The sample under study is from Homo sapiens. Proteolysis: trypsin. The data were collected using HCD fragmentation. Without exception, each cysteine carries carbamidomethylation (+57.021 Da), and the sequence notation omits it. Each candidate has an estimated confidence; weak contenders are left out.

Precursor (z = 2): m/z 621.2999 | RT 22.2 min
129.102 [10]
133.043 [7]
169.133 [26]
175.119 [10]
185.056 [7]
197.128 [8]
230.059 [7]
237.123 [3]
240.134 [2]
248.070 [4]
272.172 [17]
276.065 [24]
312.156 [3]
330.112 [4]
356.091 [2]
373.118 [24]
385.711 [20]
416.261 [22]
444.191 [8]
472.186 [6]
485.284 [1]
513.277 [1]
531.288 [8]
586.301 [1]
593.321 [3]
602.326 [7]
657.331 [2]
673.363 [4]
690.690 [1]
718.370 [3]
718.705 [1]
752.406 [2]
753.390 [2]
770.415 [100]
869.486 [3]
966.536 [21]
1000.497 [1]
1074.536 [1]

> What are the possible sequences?
CDPVPAAN[+0.9840]GAIR
Confidence: almost certain, 99%

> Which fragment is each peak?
{"y1": 175.119, "y4": 416.261, "y5": 531.288, "y6": 602.326, "y7": 673.363, "y8": 770.415, "y8++": 385.711, "y9": 869.486, "y10": 966.536, "b2": 276.065, "b3": 373.118, "b4": 472.186, "y8-NH3": 753.390, "a1": 133.043, "a2": 248.070, "a4": 444.191, "internal PV-CO": 169.133, "internal PV": 197.128, "internal PAA": 240.134, "internal DPV": 312.156}

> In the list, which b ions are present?
b2, b3 and b4.